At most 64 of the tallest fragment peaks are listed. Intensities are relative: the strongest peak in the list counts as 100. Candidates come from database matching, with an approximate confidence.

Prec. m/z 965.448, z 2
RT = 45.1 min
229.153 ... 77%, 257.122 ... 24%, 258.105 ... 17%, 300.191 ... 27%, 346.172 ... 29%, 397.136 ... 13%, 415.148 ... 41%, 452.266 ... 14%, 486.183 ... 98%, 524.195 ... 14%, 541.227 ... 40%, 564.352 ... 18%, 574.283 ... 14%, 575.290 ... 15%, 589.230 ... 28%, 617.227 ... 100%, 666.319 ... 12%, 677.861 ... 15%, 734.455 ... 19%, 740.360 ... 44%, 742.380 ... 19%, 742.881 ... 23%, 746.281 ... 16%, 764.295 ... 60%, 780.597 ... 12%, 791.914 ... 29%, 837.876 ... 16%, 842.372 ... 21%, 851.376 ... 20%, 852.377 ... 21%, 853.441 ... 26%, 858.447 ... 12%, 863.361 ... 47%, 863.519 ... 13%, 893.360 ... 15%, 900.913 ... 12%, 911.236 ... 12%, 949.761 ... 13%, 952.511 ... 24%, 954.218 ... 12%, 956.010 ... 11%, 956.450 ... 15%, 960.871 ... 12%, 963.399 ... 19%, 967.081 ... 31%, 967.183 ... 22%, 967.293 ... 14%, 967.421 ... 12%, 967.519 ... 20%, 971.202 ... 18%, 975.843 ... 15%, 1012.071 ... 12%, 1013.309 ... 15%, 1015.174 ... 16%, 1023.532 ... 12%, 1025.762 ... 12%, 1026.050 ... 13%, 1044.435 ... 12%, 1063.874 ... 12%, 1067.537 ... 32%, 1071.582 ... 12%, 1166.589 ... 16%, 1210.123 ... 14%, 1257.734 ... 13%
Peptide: DPSDAMFVDVIHTDSAPI
Estimated probability: 99%
Lower-ranked matches: none
Calculated mass: 1928.8826 Da
Species: Mus musculus
Precursor neutral mass: 1928.881 Da
Ion assignments:
229.153	y(2)
300.191	y(3)
397.136	b(4)-H2O
415.148	b(4)
486.183	b(5)
589.230	a(6)
617.227	b(6)
740.360	y(7)
746.281	b(7)-H2O
764.295	b(7)
842.372	b(16)-H2O(2+)
851.376	b(16)(2+)
853.441	y(8)
863.361	b(8)
952.511	y(9)
956.450	prec-H2O(2+)
1067.537	y(10)
1166.589	y(11)

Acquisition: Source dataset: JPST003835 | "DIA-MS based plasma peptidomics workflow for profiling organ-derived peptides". Organism of origin: Mus musculus. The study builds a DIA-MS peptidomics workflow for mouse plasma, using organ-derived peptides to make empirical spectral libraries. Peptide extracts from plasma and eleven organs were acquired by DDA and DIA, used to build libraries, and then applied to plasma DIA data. Experimental condition: material: pancreas; extract: endogenous peptide extract. Undigested sample; no protease applied. The mass spectrometer was timsTOF HT.